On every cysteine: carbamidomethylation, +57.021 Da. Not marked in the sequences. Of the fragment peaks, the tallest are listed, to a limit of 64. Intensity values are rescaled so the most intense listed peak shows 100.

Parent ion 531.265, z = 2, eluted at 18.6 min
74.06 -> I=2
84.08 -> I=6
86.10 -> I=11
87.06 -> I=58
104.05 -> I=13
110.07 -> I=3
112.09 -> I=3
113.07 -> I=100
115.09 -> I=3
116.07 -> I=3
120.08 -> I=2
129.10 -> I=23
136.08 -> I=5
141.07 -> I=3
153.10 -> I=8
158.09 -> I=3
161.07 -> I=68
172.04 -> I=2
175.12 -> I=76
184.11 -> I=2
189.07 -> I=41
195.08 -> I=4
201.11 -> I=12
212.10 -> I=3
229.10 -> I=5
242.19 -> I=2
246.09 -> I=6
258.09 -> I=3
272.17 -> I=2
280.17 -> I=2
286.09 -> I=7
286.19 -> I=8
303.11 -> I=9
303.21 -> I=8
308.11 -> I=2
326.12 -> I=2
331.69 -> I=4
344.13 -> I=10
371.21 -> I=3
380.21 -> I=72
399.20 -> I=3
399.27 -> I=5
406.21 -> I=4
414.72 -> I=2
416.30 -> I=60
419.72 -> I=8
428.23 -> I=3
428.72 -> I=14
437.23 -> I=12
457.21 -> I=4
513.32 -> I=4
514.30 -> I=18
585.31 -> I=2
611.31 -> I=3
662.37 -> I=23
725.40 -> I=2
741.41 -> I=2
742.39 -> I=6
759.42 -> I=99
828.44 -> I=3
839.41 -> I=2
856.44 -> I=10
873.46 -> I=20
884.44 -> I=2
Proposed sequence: GMNPMDLKR [0.99]
PTMs: none
Formula: C43H76N14O13S2
Calculated mass: 1060.5158 Da
Matched intensity: 78%
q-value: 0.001
Precursor neutral mass: 1060.515 Da
Specificity: one end was not made by the enzyme
Order taken from the database: G1-M2, M5-D6
Peak labels: 84.08 Imm-K-NH3, 86.10 Imm-L/I, 87.06 Imm-N, 104.05 Imm-M, 112.09 Imm-R-NH3, 158.09 y1-NH3, 161.07 a2, 175.12 y1, 184.11 internal NP-CO, 189.07 b2, 201.11 internal PM-CO, 212.10 internal NP, 229.10 internal PM, 242.19 internal LK, 246.09 internal MN, 286.09 b3-NH3, 286.19 y2-NH3, 303.11 b3, 303.21 y2, 331.69 y5 2+, 344.13 internal PMD, 371.21 y6-H2O 2+, 380.21 y6 2+, 399.27 y3-NH3, 416.30 y3, 428.23 y7-H2O 2+, 428.72 y7-NH3 2+, 437.23 y7 2+, 457.21 internal PMDL, 513.32 y4-H2O, 514.30 y4-NH3, 662.37 y5, 741.41 y6-H2O, 742.39 y6-NH3, 759.42 y6, 856.44 y7-NH3, 873.46 y7

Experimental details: The digesting enzyme was trypsin. For these measurements the instrument was Q Exactive and fragmentation was done by HCD.